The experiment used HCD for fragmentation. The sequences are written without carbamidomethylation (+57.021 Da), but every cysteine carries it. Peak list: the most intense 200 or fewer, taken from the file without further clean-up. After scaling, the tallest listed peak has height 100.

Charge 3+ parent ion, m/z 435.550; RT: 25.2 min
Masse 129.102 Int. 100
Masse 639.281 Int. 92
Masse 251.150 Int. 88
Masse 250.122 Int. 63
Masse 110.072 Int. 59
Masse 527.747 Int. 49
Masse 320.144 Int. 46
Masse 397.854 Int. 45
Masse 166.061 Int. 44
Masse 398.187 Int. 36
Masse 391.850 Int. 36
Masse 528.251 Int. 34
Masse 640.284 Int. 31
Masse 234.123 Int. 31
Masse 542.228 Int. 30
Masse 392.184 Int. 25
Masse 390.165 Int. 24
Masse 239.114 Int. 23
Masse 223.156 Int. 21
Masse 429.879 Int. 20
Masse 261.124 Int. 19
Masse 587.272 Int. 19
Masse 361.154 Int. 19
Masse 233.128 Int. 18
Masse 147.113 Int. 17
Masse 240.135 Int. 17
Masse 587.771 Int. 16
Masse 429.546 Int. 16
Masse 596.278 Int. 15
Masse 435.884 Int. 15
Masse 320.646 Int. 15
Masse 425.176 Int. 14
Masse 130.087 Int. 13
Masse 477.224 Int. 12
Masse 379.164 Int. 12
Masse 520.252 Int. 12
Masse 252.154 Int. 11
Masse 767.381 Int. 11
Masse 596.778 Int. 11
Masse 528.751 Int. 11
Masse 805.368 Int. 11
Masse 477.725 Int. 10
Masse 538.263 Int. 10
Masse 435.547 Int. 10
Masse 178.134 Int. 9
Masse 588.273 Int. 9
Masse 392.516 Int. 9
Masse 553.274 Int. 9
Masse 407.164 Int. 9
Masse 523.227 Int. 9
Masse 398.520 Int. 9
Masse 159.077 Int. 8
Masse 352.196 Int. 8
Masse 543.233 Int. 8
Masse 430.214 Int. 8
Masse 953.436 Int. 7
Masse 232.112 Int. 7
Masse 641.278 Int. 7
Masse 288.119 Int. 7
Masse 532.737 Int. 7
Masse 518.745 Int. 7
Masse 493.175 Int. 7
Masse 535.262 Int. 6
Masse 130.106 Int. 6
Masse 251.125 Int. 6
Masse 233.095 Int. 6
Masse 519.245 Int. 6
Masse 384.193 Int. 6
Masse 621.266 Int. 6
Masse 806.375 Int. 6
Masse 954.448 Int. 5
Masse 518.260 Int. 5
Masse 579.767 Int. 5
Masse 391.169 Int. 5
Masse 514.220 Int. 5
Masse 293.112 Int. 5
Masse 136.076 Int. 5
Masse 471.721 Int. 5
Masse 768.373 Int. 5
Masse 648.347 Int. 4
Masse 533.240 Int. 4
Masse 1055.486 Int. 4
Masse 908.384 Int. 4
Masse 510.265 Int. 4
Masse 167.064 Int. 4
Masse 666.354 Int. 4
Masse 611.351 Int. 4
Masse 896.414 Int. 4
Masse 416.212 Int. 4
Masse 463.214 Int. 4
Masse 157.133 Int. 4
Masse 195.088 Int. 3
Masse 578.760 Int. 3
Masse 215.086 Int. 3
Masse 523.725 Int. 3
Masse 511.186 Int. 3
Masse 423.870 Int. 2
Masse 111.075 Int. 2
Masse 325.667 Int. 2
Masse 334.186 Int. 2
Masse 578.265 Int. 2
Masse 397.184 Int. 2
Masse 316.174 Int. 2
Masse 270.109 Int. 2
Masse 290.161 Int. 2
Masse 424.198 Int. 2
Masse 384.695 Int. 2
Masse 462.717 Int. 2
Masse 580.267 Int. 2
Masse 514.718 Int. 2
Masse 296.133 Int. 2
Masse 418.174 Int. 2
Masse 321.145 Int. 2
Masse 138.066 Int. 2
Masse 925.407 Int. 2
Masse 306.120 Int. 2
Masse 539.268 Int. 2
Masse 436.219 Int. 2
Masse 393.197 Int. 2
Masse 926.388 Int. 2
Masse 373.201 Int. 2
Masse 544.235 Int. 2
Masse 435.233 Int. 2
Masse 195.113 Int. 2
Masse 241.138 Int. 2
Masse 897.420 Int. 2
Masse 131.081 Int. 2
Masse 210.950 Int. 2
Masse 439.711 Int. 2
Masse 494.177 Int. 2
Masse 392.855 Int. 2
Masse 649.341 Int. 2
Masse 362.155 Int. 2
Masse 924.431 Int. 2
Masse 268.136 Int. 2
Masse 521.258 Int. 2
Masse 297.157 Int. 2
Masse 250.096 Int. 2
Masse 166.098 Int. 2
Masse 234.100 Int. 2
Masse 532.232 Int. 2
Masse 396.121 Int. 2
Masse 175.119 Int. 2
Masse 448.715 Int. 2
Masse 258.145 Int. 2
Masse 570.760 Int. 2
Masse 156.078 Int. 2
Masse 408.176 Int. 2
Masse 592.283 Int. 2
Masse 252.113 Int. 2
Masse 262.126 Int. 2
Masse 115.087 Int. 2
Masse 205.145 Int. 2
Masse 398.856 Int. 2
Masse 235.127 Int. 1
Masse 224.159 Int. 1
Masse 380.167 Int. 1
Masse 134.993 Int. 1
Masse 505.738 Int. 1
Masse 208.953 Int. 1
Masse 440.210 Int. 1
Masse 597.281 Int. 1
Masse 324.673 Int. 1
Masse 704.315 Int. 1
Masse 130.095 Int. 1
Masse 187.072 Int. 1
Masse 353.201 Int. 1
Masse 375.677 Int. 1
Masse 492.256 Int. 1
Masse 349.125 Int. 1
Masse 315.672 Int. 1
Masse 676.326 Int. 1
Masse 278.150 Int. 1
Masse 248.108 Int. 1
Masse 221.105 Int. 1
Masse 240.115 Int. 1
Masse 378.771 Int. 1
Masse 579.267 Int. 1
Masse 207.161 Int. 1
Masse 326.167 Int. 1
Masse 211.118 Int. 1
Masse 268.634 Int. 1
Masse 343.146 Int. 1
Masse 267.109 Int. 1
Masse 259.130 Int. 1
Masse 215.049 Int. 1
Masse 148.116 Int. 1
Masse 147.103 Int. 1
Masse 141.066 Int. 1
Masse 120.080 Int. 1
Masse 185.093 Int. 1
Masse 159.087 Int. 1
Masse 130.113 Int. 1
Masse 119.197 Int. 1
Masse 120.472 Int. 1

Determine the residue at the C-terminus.
Threonine [T].

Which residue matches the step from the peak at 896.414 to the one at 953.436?
The peaks are 57.022 apart, matching glycine (G) with residue mass 57.021.

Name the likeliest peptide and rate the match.
IHTGEKPYVCT
Estimated confidence: 99%

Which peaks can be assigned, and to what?
110.072	imm(H)
111.075	imm(H) 13C
131.081	int TG-28
136.076	imm(Y)
141.066	int TG-18
159.077	int TG
187.072	int GE
211.118	int HT-28
221.105	int HT-18
223.156	a2
224.159	a2 13C
233.128	int PY-28
239.114	int HT
240.115	int HT 13C
240.135	int EK-18
241.138	int EK-18 13C
251.150	b2
252.154	b2 13C
258.145	int EK
261.124	int PY
262.126	int PY 13C
270.109	int TGE-18
288.119	int TGE
296.133	int HTG
324.673	b6-18^2
334.186	b3-18
352.196	b3
353.201	b3 13C
361.154	y3-18
362.155	y3-18 13C
373.201	b7-18^2
375.677	y6-17^2
379.164	y3
380.167	y3 13C
384.193	y6^2
384.695	y6^2 13C
397.854	y10^3
398.187	y10^3 13C
398.520	y10^3 13C2
398.856	y10^3 13C3
416.212	int TGEK
425.176	int HTGE
429.546	precursor-18^3
429.879	precursor-17^3
430.214	precursor-17^3 13C
435.547	precursor^3
435.884	precursor^3 13C
436.219	precursor^3 13C2
439.711	y7-18^2
440.210	y7-18^2 13C
448.715	y7^2
477.224	y8^2
477.725	y8^2 13C
510.265	a5
518.260	int EKPY
518.745	y9-18^2
519.245	y9-18^2 13C
520.252	b5-18
521.258	b5-18 13C
527.747	y9^2
528.251	y9^2 13C
528.751	y9^2 13C2
538.263	b5
539.268	b5 13C
542.228	y4
543.233	y4 13C
544.235	y4 13C2
587.272	y10-18^2
587.771	y10-18^2 13C
588.273	y10-18^2 13C2
596.278	y10^2
596.778	y10^2 13C
597.281	y10^2 13C2
621.266	y5-18
639.281	y5
640.284	y5 13C
648.347	b6-18
666.354	b6
767.381	y6
896.414	y7
897.420	y7 13C
953.436	y8
954.448	y8 13C